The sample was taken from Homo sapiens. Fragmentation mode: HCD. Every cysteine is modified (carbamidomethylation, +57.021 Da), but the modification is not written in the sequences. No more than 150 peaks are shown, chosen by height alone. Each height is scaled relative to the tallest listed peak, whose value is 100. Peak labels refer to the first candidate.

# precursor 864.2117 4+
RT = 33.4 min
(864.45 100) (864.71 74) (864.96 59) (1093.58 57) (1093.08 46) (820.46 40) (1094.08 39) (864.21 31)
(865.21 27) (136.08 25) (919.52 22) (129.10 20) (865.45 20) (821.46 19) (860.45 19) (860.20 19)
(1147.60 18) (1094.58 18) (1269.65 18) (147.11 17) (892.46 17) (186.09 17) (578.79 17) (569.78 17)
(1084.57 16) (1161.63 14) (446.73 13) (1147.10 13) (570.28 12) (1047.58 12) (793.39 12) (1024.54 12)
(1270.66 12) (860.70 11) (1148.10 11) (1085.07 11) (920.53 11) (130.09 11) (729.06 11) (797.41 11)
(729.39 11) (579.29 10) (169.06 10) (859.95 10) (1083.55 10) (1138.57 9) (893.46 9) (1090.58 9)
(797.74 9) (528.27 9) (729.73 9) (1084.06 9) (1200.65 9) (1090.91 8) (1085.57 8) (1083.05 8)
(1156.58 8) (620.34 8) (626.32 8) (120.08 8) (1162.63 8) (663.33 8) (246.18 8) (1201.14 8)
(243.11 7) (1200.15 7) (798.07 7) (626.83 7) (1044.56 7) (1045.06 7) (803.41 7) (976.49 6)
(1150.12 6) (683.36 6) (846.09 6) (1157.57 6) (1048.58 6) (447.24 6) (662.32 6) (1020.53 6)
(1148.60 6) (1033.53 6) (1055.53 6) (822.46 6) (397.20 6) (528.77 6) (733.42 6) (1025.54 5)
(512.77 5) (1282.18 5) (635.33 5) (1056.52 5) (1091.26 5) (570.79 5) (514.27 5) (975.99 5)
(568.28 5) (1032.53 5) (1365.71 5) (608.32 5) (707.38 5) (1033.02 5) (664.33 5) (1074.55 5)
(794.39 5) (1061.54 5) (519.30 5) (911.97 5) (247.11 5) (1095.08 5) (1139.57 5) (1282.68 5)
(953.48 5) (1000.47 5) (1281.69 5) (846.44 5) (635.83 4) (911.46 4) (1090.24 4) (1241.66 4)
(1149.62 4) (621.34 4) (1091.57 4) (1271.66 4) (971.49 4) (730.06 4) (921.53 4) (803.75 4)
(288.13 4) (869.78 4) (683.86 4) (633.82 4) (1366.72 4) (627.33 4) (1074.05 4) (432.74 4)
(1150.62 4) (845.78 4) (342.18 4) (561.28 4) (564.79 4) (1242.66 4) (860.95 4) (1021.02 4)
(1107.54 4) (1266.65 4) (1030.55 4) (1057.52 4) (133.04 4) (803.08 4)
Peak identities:
129.10  y(1)-18
130.09  y(1)-17
133.04  C(cam) immonium
136.08  Y immonium
147.11  y(1)
169.06  b(2)-17
186.09  b(2)
243.11  int(NQ)
246.18  y(2)
342.18  int(NQV)
397.20  b(7)^2+
446.73  b(8)^2+
447.24  b(8)^2+ iso1
519.30  y(4)
528.27  b(9)^2+
528.77  b(9)^2+ iso1
568.28  b(5)
569.78  b(10)-18^2+
570.28  b(10)-18^2+ iso1
570.79  b(10)-18^2+ iso2
578.79  b(10)^2+
579.29  b(10)^2+ iso1
608.32  int(PREPQ)
620.34  y(5)
621.34  y(5) iso1
626.32  b(11)-18^2+
626.83  b(11)-18^2+ iso1
627.33  b(11)-18^2+ iso2
635.33  b(11)^2+
635.83  b(11)^2+ iso1
707.38  int(PREPQV)
729.06  y(19)^3+
729.39  y(19)^3+ iso1
729.73  y(19)^3+ iso2
730.06  y(19)^3+ iso3
733.42  y(6)
793.39  b(7)
794.39  b(7) iso1
803.08  b(21)^3+
803.41  b(21)^3+ iso1
803.75  b(21)^3+ iso2
820.46  y(7)
821.46  y(7) iso1
822.46  y(7) iso2
859.95  precursor-17^4+
860.20  precursor-17^4+ iso1
860.45  precursor-17^4+ iso2
860.70  precursor-17^4+ iso3
864.21  precursor^4+
864.45  precursor^4+ iso1
864.71  precursor^4+ iso2
864.96  precursor^4+ iso3
892.46  b(8)
893.46  b(8) iso1
911.46  b(16)^2+
911.97  b(16)^2+ iso1
919.52  y(8)
920.53  y(8) iso1
921.53  y(8) iso2
975.99  b(17)^2+
976.49  b(17)^2+ iso1
1030.55  y(9)-17
1032.53  b(18)^2+
1044.56  y(18)^2+
1045.06  y(18)^2+ iso1
1047.58  y(9)
1048.58  y(9) iso1
1055.53  b(9)
1056.52  b(9) iso1
1057.52  b(9) iso2
1074.05  b(19)-18^2+
1074.55  b(19)-18^2+ iso1
1083.05  b(19)^2+
1083.55  b(19)^2+ iso1
1084.06  b(19)^2+ iso2
1084.57  y(19)-17^2+
1085.07  y(19)-17^2+ iso1
1085.57  y(19)-17^2+ iso2
1090.24  y(28)^3+
1090.58  y(28)^3+ iso1
1090.91  y(28)^3+ iso2
1093.08  y(19)^2+
1093.58  y(19)^2+ iso1
1094.08  y(19)^2+ iso2
1094.58  y(19)^2+ iso3
1138.57  b(10)-18
1139.57  b(10)-18 iso1
1147.10  b(20)^2+
1147.60  b(20)^2+ iso1
1148.10  b(20)^2+ iso2
1148.60  b(20)^2+ iso3
1149.62  y(20)^2+
1150.12  y(20)^2+ iso1
1150.62  y(20)^2+ iso2
1156.58  b(10)
1157.57  b(10) iso1
1161.63  y(10)
1162.63  y(10) iso1
1200.15  y(21)^2+
1200.65  y(21)^2+ iso1
1201.14  y(21)^2+ iso2
1241.66  a(11)
1242.66  a(11) iso1
1269.65  b(11)
1270.66  b(11) iso1
1271.66  b(11) iso2
Proposed peptide: GQPREPQVYTLPPSRDELTKNQVSLTCLVK
Confidence: 99%
Other possibilities: none in contention
Chemical formula: C150H249N43O48S; Mass error: +2.6 ppm; Bond coverage: 21 of 29